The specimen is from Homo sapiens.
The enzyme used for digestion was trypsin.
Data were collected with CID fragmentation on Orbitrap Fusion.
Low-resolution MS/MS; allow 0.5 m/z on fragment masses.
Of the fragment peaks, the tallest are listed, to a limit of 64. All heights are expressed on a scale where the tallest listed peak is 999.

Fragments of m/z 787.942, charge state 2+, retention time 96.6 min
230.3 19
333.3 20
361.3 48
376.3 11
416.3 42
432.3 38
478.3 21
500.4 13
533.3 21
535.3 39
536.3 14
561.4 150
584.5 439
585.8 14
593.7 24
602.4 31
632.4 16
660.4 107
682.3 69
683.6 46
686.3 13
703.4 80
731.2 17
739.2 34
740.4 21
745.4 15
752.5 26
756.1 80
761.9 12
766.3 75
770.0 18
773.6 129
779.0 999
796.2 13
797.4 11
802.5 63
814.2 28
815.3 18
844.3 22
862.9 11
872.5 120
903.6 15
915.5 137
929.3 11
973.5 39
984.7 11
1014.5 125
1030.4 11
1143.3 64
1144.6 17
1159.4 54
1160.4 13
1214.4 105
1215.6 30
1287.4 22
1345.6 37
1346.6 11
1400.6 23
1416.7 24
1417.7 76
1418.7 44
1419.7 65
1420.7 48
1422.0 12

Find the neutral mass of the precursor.
The value is 1573.869 Da, the product of (m/z − 1.00728) and 2.

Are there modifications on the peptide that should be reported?
The answer is yes: a TMT 6/10/11-plex tag on the N-terminus.

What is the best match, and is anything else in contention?
[+229.1629]-MAEVLVTGEQLR
Match confidence: almost certain, 99%

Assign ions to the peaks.
361.3: b1; 416.3: y3; 432.3: b2; 533.3: a3; 561.4: b3; 584.5: y5-H2O; 602.4: y5; 660.4: b4; 703.4: y6; 773.6: b5; 779.0: precursor-H2O++; 802.5: y7; 872.5: b6; 915.5: y8; 973.5: b7; 1014.5: y9; 1214.4: y11; 1215.6: y11 M+1; 1400.6: b11